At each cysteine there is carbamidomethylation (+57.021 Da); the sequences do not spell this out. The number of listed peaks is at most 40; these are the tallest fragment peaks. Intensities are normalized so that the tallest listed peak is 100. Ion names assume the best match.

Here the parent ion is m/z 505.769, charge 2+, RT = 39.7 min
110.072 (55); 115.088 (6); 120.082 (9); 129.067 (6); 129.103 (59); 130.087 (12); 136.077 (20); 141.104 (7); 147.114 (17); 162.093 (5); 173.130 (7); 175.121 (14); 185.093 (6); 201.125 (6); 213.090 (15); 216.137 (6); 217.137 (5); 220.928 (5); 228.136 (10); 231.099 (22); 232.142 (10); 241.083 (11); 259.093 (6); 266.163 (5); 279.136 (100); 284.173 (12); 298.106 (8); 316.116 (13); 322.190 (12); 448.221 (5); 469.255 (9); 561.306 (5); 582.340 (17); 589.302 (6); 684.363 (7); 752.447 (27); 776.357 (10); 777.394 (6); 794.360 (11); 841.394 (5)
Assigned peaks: 147.114 (y1+) | 284.173 (y2+) | 469.255 (y4+) | 582.340 (y5+) | 752.447 (y7+) | 259.093 (b2+) | 316.116 (b3+) | 129.103 (y1-H2O+) | 130.087 (y1-NH3+) | 266.163 (y2-H2O+) | 241.083 (b2-H2O+) | 298.106 (b3-H2O+) | 231.099 (a2+) | 110.072 (imm H)
Best match: [+42.0106]-SEGIINAHK
ID confidence: probable, 85%
Competing matches: other, unlikely, 15%
PTMs: acetylation on the N-terminus
Calculated mass: 1009.5193 Da
Matched intensity: 47%
Bonds covered: 6 of 8
Order not fixed by the main ion series: S1-E2, N6-A7

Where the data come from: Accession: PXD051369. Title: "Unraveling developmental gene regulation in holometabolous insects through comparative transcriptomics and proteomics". The sample was sourced from Bombyx mori. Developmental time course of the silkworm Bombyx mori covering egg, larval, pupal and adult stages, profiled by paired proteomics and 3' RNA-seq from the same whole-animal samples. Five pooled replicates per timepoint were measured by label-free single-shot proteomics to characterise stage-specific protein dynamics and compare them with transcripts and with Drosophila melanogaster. Experimental condition: material: whole animal; time: egg, freshly laid (white); stage: egg. Peptides were generated by digestion with trypsin. For these measurements the instrument was Orbitrap Exploris 480 and fragmentation was done by HCD.